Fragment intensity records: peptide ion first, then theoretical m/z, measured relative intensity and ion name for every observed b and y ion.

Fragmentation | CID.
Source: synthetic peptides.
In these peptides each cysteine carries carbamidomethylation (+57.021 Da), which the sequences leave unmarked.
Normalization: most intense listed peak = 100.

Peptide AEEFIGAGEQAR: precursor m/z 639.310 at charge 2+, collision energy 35
(201.087, 4) = b2
(246.156, 2) = y2
(330.130, 7) = b3
(374.215, 6) = y3
(401.214, 1) = y8++
(474.749, 1) = y9++
(477.198, 14) = b4
(503.257, 8) = y4
(539.270, 6) = y10++
(560.279, 40) = y5
(590.282, 35) = b5
(631.316, 17) = y6
(647.304, 3) = b6
(688.337, 100) = y7
(718.341, 20) = b7
(775.362, 5) = b8
(801.421, 22) = y8
(904.405, 4) = b9
(948.490, 11) = y9
(1032.463, 3) = b10
(1077.532, 4) = y10
(1103.500, 4) = b11

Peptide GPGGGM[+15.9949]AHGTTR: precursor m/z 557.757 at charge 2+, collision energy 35
(175.119, 10) = y1
(269.124, 3) = b4
(276.167, 3) = y2
(326.146, 6) = b5
(377.214, 17) = y3
(395.187, 9) = y7++
(420.177, 14) = b10++
(423.698, 11) = y8++
(434.236, 78) = y4
(452.209, 30) = y9++
(473.181, 4) = b6
(480.719, 100) = y10++
(529.246, 64) = y11++
(544.218, 37) = b7
(571.295, 55) = y5
(642.332, 44) = y6
(681.277, 42) = b8
(738.299, 7) = b9
(789.367, 14) = y7
(839.346, 4) = b10
(846.389, 10) = y8
(903.410, 13) = y9
(940.394, 10) = b11
(960.432, 37) = y10

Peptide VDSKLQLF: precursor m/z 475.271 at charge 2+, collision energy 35
(166.086, 51) = y1
(215.103, 40) = b2
(279.170, 31) = y2
(302.135, 3) = b3
(336.190, 2) = b6++
(392.732, 26) = b7++
(407.229, 6) = y3
(425.737, 3) = y7++
(430.230, 6) = b4
(520.313, 5) = y4
(543.314, 6) = b5
(648.408, 6) = y5
(671.372, 37) = b6
(735.440, 100) = y6
(784.456, 91) = b7
(850.467, 22) = y7

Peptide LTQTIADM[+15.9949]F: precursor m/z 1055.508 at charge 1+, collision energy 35
(313.122, 7) = y2
(343.198, 7) = b3
(428.149, 6) = y3
(444.245, 16) = b4
(499.186, 12) = y4
(557.329, 46) = b5
(612.270, 46) = y5
(628.366, 27) = b6
(713.317, 60) = y6
(743.393, 60) = b7
(841.376, 45) = y7
(890.429, 100) = b8
(942.424, 15) = y8

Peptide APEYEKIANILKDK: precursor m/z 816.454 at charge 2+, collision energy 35
(262.140, 18) = y2
(298.140, 9) = b3
(390.235, 30) = y3
(416.216, 2) = b7++
(457.787, 2) = y8++
(461.203, 10) = b4
(503.319, 28) = y4
(508.756, 4) = b9++
(521.835, 8) = y9++
(565.298, 4) = b10++
(586.356, 5) = y10++
(590.246, 36) = b5
(616.403, 14) = y5
(621.840, 4) = b11++
(667.888, 78) = y11++
(685.888, 15) = b12++
(718.341, 39) = b6
(730.446, 42) = y6
(732.409, 51) = y12++
(743.401, 100) = b13++
(780.935, 89) = y13++
(801.483, 88) = y7
(831.425, 32) = b7
(902.462, 37) = b8
(914.567, 99) = y8
(1016.505, 21) = b9
(1042.662, 75) = y9
(1129.589, 55) = b10
(1171.704, 46) = y10
(1242.673, 74) = b11
(1334.768, 44) = y11
(1370.768, 21) = b12
(1463.810, 14) = y12
(1485.795, 12) = b13

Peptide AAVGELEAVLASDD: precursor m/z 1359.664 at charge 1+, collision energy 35
(541.298, 3) = b6
(670.341, 8) = b7
(690.330, 2) = y7
(741.378, 26) = b8
(819.373, 3) = y8
(840.446, 65) = b9
(932.457, 2) = y9
(953.530, 72) = b10
(1024.567, 100) = b11
(1111.599, 28) = b12
(1118.521, 2) = y11
(1217.590, 3) = y12
(1226.626, 23) = b13

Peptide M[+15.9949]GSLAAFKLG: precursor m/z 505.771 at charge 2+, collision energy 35
(189.123, 18) = y2
(205.064, 24) = b2
(268.166, 1) = y5++
(292.096, 17) = b3
(303.684, 3) = y6++
(317.218, 56) = y3
(360.226, 2) = y7++
(403.742, 2) = y8++
(405.180, 12) = b4
(411.713, 23) = b8++
(432.253, 5) = y9++
(464.287, 50) = y4
(468.255, 100) = b9++
(476.217, 32) = b5
(535.324, 55) = y5
(547.254, 22) = b6
(606.361, 65) = y6
(694.323, 49) = b7
(719.445, 44) = y7
(806.477, 12) = y8
(822.418, 67) = b8
(863.499, 4) = y9